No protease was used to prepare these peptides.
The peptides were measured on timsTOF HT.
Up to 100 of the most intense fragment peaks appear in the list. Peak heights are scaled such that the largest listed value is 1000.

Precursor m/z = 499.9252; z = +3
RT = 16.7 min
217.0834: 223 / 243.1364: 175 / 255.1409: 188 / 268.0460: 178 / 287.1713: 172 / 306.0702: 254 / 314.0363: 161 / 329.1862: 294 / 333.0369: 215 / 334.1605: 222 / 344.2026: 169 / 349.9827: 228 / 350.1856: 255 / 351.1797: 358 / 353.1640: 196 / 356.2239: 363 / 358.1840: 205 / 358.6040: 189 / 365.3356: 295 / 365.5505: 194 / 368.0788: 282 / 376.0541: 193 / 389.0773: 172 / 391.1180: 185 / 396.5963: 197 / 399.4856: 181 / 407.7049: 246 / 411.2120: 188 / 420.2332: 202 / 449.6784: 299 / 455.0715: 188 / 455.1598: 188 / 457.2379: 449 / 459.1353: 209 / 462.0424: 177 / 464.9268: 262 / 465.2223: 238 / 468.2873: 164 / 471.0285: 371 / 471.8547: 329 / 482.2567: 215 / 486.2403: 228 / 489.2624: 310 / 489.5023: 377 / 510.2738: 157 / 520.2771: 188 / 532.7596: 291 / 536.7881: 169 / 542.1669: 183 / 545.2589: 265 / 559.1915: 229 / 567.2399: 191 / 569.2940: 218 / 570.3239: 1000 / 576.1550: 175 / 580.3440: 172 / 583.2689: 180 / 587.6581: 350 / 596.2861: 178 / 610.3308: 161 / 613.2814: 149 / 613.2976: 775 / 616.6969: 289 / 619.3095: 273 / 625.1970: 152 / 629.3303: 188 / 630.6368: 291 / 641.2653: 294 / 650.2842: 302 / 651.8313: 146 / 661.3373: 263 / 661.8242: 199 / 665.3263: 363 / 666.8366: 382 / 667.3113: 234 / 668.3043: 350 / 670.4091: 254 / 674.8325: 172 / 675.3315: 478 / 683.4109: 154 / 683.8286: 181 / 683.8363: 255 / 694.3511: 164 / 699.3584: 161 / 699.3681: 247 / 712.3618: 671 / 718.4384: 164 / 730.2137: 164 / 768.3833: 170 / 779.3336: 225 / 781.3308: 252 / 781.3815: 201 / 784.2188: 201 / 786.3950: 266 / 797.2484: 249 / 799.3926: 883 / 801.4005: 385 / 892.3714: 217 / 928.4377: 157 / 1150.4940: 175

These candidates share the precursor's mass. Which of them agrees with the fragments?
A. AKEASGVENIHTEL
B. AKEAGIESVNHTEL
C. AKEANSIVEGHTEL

AKEAGIESVNHTEL, option B.

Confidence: very strong, 99%
Fragment ions:
243.14 → y2-18
329.19 → b3
350.19 → b7^2+
351.18 → int VNH
457.24 → b5
570.32 → b6
613.30 → y5
619.31 → b12^2+
674.83 → b13-18^2+
675.33 → b13-17^2+
683.84 → b13^2+
694.35 → y6-18
699.37 → b7
712.36 → y6
768.38 → b8-18
781.38 → y7-18
786.40 → b8
799.39 → y7
928.44 → y8